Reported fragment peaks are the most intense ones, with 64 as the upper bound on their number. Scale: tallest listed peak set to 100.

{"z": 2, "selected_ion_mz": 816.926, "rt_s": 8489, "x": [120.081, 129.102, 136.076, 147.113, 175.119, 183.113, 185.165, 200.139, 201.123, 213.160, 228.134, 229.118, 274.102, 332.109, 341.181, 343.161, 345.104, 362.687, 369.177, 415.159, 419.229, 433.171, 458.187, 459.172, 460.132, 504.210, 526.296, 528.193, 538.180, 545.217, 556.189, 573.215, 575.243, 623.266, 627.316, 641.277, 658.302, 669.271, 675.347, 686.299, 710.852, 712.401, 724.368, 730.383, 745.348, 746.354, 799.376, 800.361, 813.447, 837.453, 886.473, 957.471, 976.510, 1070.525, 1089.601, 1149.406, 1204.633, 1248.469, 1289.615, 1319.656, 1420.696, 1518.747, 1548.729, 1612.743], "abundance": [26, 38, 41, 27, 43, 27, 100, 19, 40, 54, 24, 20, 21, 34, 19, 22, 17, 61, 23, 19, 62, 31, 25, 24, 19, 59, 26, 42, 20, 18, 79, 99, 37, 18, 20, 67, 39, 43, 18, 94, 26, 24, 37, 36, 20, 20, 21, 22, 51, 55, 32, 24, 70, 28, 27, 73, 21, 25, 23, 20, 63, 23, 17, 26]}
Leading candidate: LVTDDLYTSVHIEK (high)
Mods: none; Chemical formula: C73H117N17O25; Explained intensity: 26%; Backbone bonds with an ion: 8 of 13; Residues the ladder does not order: L1-V2, S9-V10, H11-E13
Explained peaks:
- y1+ +K, 147.113
- y4+ +HIE, 526.296
- y6+ +SV, 712.401
- y7+ +T, 813.447
- y8+ +Y, 976.510
- y9+ +L, 1089.601
- y11+ +DD, 1319.656
- y12+ +T, 1420.696
- y12++, 710.852
- b2+ +LV, 213.160
- y1-H2O+, 129.102
- a2+, 185.165
- TDD internal, 332.109
- imm. Y, 136.076

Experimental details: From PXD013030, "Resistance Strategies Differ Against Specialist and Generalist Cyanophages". The study examines how naturally resistant marine Synechococcus cyanobacteria resist infection by specialist and generalist cyanophages, and whether resistance acts outside the cell (blocking entry) or inside it (arrest during infection). Proteomics was run on cyanobacterial cultures infected with cyanophages, plus an uninfected culture. Sample conditions: organism: Synechococcus; treatment: cyanophage infection. The protein sample was treated with trypsin for digestion. Acquired on Q Exactive with HCD.